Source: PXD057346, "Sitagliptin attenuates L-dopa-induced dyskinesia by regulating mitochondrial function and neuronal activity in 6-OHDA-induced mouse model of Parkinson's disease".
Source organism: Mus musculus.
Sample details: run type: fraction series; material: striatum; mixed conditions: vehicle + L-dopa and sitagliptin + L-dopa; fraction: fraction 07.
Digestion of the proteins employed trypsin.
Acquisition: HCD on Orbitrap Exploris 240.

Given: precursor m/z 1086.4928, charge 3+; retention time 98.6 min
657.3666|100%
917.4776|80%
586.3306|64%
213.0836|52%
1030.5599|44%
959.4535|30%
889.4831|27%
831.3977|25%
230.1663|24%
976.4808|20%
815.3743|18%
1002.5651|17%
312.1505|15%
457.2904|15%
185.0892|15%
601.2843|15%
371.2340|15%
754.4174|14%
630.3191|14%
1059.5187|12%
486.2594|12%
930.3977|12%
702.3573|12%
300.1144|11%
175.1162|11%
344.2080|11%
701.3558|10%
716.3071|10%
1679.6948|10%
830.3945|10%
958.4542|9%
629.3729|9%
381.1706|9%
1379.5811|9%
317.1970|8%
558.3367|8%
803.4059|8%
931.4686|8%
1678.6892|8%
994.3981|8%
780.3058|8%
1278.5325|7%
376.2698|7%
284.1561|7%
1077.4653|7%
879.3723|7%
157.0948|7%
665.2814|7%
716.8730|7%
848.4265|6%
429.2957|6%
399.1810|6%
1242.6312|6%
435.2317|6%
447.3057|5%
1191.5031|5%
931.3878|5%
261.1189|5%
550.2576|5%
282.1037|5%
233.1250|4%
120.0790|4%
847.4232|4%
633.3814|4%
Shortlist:
1. [+229.1629]-NLEAPYIPDVSSPSDTSNFDVDDDM[+15.9949]LR: 99%
Monoisotopic mass: 3256.4921 Da
Intensity explained: 77%
Neutral mass: 3256.457 Da
Residues whose order the peaks leave open: P8-D9, V10-F19, M25-L26
What each peak is:
  120.0790 imm. F
  157.0948 int(SP-CO)
  175.1162 y1
  185.0892 int(SP)
  213.0836 int(PD)
  230.1663 whole tag
  233.1250 int(PY-CO)
  261.1189 int(PY)
  282.1037 int(PSD-H2O)
  300.1144 int(PSD)
  312.1505 int(PDV)
  344.2080 b1
  371.2340 y3-CH4SO
  399.1810 int(PDVS)
  429.2957 a2
  435.2317 y3
  457.2904 b2
  486.2594 y4-CH4SO
  550.2576 y4
  558.3367 a3
  586.3306 b3
  601.2843 y5-CH4SO
  629.3729 a4
  657.3666 b4
  665.2814 y5
  716.3071 y6-CH4SO
  754.4174 b5
  780.3058 y6
  815.3743 y7-CH4SO
  879.3723 y7
  889.4831 a6
  917.4776 b6
  930.3977 y8-CH4SO
  994.3981 y8
  1002.5651 a7
  1030.5599 b7
  1077.4653 y9-CH4SO
  1191.5031 y10-CH4SO
  1242.6312 b9
  1278.5325 y11-CH4SO
  1379.5811 y12-CH4SO
  1678.6892 y15-CH4SO
  1679.6948 y15-CH4SO M+1